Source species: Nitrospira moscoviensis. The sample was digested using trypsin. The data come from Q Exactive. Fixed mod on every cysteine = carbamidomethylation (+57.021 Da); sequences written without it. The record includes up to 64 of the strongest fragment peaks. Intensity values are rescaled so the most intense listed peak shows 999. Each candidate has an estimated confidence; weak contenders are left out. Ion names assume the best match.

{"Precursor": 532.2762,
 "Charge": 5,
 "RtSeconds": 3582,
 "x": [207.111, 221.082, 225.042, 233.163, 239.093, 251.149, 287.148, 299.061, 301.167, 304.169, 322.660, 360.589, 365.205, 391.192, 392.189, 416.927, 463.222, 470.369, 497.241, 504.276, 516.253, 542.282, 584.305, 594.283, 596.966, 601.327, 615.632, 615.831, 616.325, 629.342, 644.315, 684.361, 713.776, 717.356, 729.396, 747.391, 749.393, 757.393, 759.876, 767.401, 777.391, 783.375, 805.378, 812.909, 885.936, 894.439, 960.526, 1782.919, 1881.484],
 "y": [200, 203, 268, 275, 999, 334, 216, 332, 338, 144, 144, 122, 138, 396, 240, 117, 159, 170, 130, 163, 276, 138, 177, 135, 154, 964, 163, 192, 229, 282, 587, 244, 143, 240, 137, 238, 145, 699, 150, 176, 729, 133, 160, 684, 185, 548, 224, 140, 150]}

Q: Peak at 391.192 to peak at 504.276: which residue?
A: Peak-to-peak difference 113.084; matches leucine or isoleucine (L/I), residue mass 113.084.

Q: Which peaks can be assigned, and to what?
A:
| m/z | ion |
|---|---|
| 391.192 | y_3+ |
| 504.276 | y_4+ |
| 601.327 | y_5+ |
| 301.167 | y_5++ |
| 615.831 | y_10++ |
| 684.361 | y_11++ |
| 777.391 | y_13++ |
| 812.909 | y_14++ |
| 894.439 | y_15++ |
| 629.342 | b_5+ |
| 757.393 | b_6+ |
| 584.305 | y_5-NH3+ |
| 885.936 | y_15-NH3++ |
| 233.163 | a_2+ |
| 729.396 | a_6+ |
| 497.241 | int. RPDQ |
| 516.253 | int. FRPD |

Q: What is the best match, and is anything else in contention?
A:
1. LFRPDQIYAGEHNRPYVPLSER (prob. 99%)